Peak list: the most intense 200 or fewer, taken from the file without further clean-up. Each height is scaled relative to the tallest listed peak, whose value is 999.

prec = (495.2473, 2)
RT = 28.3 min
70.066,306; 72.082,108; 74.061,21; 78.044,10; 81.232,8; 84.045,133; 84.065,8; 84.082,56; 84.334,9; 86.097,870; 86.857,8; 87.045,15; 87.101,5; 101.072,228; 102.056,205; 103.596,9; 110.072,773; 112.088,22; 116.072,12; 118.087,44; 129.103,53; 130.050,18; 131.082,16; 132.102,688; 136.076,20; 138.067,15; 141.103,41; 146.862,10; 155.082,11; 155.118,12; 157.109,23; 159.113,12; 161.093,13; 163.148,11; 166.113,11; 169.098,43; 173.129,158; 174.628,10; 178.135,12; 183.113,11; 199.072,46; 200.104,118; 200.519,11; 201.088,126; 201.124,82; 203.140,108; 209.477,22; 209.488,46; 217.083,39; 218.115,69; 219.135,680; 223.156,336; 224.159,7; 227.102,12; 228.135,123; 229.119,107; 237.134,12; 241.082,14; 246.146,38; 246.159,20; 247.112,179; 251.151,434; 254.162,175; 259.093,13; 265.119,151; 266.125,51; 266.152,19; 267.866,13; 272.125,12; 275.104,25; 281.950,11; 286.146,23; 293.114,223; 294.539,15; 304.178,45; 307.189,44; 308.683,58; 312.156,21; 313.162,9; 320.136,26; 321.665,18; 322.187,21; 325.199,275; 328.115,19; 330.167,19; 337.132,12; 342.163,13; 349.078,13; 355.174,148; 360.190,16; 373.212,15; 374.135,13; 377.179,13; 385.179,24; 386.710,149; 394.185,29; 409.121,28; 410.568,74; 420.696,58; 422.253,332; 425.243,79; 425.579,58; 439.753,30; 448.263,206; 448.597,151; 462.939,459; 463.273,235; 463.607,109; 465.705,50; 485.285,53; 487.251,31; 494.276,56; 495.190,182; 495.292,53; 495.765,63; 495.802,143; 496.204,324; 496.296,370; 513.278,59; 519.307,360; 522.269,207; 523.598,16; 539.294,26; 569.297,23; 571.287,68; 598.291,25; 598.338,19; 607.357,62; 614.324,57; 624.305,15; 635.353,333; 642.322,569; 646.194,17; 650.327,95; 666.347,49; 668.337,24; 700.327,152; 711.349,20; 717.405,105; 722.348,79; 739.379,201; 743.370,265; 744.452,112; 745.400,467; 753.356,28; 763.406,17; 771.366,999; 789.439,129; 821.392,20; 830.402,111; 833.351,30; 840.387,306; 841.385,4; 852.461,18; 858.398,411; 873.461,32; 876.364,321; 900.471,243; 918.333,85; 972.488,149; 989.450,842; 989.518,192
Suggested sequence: APRSTEESL
Estimated probability: 80%
Lower-ranked matches: DLQREESL [20%]
The fragments do not clearly separate these candidates.
Neutral mass: 988.480 Da
Explained peaks, assuming the first: 132.102: y1 | 219.135: y2 | 169.098: b2 | 325.199: b3 | 513.278: b5 | 642.322: b6 | 321.665: b6(2+) | 771.366: b7 | 858.398: b8 | 201.124: y2-18 | 330.167: y3-18 | 307.189: b3-18 | 753.356: b7-18 | 377.179: b7-18(2+) | 840.387: b8-18 | 420.696: b8-18(2+) | 141.103: a2 | 485.285: a5 | 614.324: a6 | 743.370: a7 | 830.402: a8 | 571.287: PRSTE internal | 700.327: PRSTEE internal | 70.066: immonium P | 74.061: immonium T | 84.045: immonium E-18 | 86.097: immonium L/I | 102.056: immonium E | 112.088: immonium R-17 | 87.101: immonium L/I isotope | 841.385: b8-18 isotope
Probably co-isolated: HLAEALHQA (2+), giving 218.115: y2 | 251.151: b2 | 322.187: b3 | 355.174: y3 | 522.269: b5 | 539.294: y5 | 635.353: b6 | 668.337: y6 | 739.379: y7 | 852.461: y8 | 900.471: b8

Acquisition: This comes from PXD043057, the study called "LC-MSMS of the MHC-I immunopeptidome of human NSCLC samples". Source species: Homo sapiens. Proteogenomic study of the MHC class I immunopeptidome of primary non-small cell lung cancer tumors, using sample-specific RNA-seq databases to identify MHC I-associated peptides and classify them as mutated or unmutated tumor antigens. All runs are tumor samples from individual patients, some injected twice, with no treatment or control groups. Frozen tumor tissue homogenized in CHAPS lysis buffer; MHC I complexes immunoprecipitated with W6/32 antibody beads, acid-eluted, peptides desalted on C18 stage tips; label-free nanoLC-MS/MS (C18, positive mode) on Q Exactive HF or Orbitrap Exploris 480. Experimental condition: material: lung tumor tissue; clinical group: non-small cell lung carcinoma; extract: MHC class I immunoprecipitation (W6/32), eluted peptides. Protease treatment was omitted before the peptides were measured.